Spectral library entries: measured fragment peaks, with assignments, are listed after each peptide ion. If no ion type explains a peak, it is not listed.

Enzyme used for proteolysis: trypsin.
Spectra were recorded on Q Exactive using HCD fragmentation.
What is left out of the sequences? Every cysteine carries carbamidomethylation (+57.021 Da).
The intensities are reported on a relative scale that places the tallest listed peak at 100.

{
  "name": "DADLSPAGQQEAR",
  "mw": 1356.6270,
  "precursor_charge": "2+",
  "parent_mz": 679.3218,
  "mz": [101.071, 141.102, 159.077, 169.096, 175.119, 187.072, 201.125, 229.118, 246.155, 258.108, 302.099, 316.150, 387.188, 415.182, 428.717, 472.229, 502.214, 670.314, 688.342, 759.372, 856.430, 943.460],
  "ab": [4, 4, 7, 5, 8, 14, 8, 5, 5, 4, 40, 5, 4, 7, 19, 5, 9, 5, 10, 6, 100, 36],
  "annotation": ["immonium Q", "PA-CO internal", "a2", "PA internal", "y1", "b2", "LS internal", "DL internal", "y2", "QE internal", "b3", "DLS internal", "a4", "b4", "y8^2", "y9^2", "b5", "b7", "y6", "y7", "y8", "y9"]
}
Confidence: 0.99